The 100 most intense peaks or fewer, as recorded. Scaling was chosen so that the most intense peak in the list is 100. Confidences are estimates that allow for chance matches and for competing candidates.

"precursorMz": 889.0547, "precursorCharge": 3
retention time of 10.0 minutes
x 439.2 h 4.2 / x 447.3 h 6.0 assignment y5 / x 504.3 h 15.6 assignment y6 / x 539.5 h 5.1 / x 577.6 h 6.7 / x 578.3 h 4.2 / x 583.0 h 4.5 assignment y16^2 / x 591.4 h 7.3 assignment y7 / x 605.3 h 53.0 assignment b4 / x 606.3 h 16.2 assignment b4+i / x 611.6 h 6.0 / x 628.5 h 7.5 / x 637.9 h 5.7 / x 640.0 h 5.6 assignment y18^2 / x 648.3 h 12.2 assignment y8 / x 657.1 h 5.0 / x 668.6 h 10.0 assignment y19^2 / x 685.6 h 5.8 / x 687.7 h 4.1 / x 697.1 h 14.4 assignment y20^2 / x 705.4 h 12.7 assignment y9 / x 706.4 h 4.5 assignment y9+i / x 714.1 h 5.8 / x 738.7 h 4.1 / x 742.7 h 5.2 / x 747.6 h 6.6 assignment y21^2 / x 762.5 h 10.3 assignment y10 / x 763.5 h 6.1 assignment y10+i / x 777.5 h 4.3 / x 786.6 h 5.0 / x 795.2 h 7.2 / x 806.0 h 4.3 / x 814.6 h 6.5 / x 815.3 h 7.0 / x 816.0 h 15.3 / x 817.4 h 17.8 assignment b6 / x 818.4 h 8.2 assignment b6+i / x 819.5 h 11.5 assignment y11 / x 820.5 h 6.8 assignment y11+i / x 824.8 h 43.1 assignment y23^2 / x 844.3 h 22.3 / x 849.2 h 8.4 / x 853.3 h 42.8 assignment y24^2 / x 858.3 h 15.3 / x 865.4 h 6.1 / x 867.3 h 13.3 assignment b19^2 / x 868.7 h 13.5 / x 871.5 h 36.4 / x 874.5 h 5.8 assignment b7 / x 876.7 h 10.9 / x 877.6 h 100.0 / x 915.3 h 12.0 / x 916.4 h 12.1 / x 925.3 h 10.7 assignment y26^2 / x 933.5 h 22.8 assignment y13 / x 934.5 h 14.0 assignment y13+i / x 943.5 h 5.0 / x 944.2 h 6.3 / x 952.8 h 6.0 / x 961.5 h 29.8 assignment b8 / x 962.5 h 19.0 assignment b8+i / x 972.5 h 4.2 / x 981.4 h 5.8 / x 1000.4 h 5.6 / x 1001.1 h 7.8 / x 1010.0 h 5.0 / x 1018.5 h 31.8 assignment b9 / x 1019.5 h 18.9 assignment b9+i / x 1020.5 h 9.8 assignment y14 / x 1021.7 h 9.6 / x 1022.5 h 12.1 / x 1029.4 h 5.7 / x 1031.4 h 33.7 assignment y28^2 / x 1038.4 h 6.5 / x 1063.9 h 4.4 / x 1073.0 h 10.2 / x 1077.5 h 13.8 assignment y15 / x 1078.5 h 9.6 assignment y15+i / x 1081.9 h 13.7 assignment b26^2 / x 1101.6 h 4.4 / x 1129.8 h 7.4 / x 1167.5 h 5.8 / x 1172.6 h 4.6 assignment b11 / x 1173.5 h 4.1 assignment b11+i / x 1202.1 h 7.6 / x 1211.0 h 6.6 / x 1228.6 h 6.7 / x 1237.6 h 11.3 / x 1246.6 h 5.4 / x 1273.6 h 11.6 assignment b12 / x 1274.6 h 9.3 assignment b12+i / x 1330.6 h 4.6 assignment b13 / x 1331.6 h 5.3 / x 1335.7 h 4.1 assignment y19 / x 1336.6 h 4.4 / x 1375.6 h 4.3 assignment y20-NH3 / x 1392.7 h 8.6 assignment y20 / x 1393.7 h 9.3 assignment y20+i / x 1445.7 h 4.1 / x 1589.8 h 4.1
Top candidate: [TMT6plex]-SC[Carbamidomethyl]GAPDGSGPGTGGGGSGSGGGGGGSGGGSAR - secure, 99%
Mods: a TMT 6/10/11-plex tag on the N-terminus and carbamidomethylation on C2
Calculated monoisotopic mass: 2664.1382 Da
Precursor mass error: +1.5 ppm
Share of listed intensity explained: 54%
Bond coverage: 20 of 31
Organism: Homo sapiens

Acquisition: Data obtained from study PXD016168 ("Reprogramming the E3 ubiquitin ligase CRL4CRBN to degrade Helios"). Species of origin: Homo sapiens. Recorded for this sample: run type: fraction series; strain: Jurkat; material: cells; health: T-cell acute lymphoblastic leukemia cell line; time: 4 hours; tmt channels: vehicle (DMSO) x3, ALV1 1 µM, ALV2 1 µM; fraction: 16. Digestion enzyme: trypsin. The fragmentation method was CID, and the measurements were made on Orbitrap Fusion Lumos. Fragment tolerance: 0.5 m/z.